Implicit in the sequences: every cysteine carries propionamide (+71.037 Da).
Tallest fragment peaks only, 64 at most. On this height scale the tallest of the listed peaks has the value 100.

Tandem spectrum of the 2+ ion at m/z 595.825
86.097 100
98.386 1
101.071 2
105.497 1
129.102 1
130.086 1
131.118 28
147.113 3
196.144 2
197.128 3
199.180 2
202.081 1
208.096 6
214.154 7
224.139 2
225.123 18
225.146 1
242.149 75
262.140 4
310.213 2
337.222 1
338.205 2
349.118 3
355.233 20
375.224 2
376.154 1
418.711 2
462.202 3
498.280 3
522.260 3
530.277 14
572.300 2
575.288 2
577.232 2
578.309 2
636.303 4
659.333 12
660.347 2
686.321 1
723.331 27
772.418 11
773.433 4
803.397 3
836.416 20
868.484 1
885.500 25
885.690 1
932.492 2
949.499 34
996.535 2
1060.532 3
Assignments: y1 147.113 | y2 262.140 | y3 375.224 | y4 522.260 | y5 636.303 | y6 723.331 | y7 836.416 | y7++ 418.711 | y8 949.499 | b2 242.149 | b3 355.233 | y1-H2O 129.102 | y1-NH3 130.086 | y5-CH4SO 572.300 | y6-CH4SO 659.333 | y7-CH4SO 772.418 | y8-CH4SO 885.500 | y9-NH3 1060.532 | y9-H2O++ 530.277 | b2-H2O 224.139 | b2-NH3 225.123 | b3-H2O 337.222 | b3-NH3 338.205 | a2 214.154 | int. SN 202.081 | int. SNM[Oxidation] 349.118 | int. M[Oxidation]LD 376.154 | int. ISNM[Oxidation] 462.202 | Imm-L/I 86.097 | Imm-Q 101.071
Best hit: IQLISNM[Oxidation]LDK
Certainty: firm, 99%
PTMs: oxidation on M7 | Molecular formula: C51H91N13O17S | Calculated monoisotopic mass: 1189.6377 Da | Share of listed intensity explained: 85% | Backbone bonds with an ion: 8 of 9 | Protein: Phosphoglycerate kinase 1 (PGK1, Q3T0P6) | Species: Bos taurus | Observed mass: 1189.635 Da | Stretches of unproven order: I1-Q2

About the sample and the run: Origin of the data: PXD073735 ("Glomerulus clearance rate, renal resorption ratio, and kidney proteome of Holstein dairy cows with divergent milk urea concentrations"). Source species: Bos taurus. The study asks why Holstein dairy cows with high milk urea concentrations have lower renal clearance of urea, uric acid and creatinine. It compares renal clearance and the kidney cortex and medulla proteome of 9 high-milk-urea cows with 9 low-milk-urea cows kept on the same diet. The sample: strain: German Holstein; material: kidney cortex and medulla; medium: total mixed ration, 15% crude protein. The protease used was trypsin. Spectra from Q Exactive HF.